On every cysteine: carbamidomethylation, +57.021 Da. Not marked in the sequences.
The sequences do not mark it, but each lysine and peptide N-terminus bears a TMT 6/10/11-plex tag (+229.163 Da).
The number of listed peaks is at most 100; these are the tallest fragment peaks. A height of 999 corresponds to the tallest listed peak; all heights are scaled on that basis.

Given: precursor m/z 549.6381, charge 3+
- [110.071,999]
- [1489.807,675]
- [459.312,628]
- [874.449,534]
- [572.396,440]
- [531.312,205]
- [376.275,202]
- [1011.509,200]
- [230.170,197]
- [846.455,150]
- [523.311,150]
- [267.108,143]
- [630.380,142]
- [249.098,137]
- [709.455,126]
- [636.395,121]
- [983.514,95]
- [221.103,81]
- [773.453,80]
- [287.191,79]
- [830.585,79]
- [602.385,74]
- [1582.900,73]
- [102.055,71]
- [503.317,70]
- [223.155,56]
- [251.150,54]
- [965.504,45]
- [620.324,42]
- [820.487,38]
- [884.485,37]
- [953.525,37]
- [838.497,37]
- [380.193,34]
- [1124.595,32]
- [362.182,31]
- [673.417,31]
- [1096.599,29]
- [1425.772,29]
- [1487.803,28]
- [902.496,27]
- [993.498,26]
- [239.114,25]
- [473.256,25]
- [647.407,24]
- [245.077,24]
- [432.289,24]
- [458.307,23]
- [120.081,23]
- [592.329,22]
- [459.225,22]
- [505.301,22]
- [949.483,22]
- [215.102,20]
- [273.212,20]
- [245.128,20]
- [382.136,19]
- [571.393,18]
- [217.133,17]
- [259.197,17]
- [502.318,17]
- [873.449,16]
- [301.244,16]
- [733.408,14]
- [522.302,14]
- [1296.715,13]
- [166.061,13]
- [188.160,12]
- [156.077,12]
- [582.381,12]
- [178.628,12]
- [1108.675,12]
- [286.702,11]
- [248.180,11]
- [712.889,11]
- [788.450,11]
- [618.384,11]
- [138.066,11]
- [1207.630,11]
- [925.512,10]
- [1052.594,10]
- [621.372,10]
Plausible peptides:
* GPFVDEHLM[Oxidation]K	very high
Mods: oxidation on M9
Chemical formula: C69[13C]8H121N15[15N]2O20S
Monoisotopic mass: 1645.8904 Da
Precursor error: +1.3 ppm
Peak annotations: y1 (376.275), y2 (523.311), y3 (636.395), y4 (773.453), y5 (902.496), b1 (287.191), b3 (531.312), b4 (630.380), b6 (874.449), b7 (1011.509), b8 (1124.595), y2-CH4SO (459.312), y2-H2O (505.301), y3-CH4SO (572.396), y3-H2O (618.384), y4-CH4SO (709.455), y5-CH4SO (838.497), y5-H2O (884.485), y6-CH4SO (953.525), y7-CH4SO (1052.594), y9-CH4SO (1296.715), b7-H2O (993.498), b9-CH4SO (1207.630), a1 (259.197), a3 (503.317), a4 (602.385), a6 (846.455), a7 (983.514), a8 (1096.599), VD internal (215.102), PF-CO internal (217.133), HL-CO internal (223.155), EH-CO internal (239.114), DE internal (245.077), PF internal (245.128), EH-H2O internal (249.098), HL internal (251.150), EH internal (267.108), EHL-H2O internal (362.182), EHL internal (380.193), DEH internal (382.136), PFVD internal (459.225), immonium E (102.055), immonium H (110.071), immonium F (120.081), intact tag (230.170)

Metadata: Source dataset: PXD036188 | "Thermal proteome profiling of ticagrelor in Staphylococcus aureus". Sample origin: Staphylococcus aureus. Sample conditions: tmt mix: ticagrelor doses and temperatures (2D thermal proteome profiling). The sample was digested using trypsin. Run on Q Exactive.